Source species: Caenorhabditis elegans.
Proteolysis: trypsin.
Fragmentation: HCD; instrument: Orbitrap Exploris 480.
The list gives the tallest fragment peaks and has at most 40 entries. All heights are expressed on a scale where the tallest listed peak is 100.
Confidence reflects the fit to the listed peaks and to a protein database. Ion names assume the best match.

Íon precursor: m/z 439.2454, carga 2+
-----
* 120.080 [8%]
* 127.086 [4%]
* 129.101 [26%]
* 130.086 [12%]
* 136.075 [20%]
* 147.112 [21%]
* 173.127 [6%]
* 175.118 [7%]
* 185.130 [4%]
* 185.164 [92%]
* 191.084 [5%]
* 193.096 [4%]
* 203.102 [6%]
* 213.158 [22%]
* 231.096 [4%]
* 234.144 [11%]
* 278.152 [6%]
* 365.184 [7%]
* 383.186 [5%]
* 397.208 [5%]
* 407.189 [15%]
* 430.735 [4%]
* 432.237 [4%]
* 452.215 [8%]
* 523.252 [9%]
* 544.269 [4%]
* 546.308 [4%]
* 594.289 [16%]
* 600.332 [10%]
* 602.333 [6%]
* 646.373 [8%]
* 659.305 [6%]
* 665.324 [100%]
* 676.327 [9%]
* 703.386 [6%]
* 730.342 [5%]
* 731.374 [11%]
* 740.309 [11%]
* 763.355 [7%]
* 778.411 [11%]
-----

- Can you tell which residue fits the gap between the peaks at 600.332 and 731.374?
  With a residue mass of 131.040, methionine (M) matches the gap of 131.042.

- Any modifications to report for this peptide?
  Modifications to report: none.

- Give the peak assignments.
  147.11 [y1], 278.15 [y2], 365.18 [y3], 452.22 [y4], 523.25 [y5], 594.29 [y6], 665.32 [y7], 778.41 [y8], 213.16 [b2], 600.33 [b7], 731.37 [b8], 129.10 [y1-H2O], 130.09 [y1-NH3], 185.16 [a2]

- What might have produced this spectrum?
  VIAAASSMK (confidence 0.99)

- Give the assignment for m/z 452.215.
  For m/z 452.215, the assignment is y4: the last 4 residues (SSMK), charge 1+.

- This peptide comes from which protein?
  Ran GTPase-activating protein 2 (ran-2, P34342), residues 471 to 479.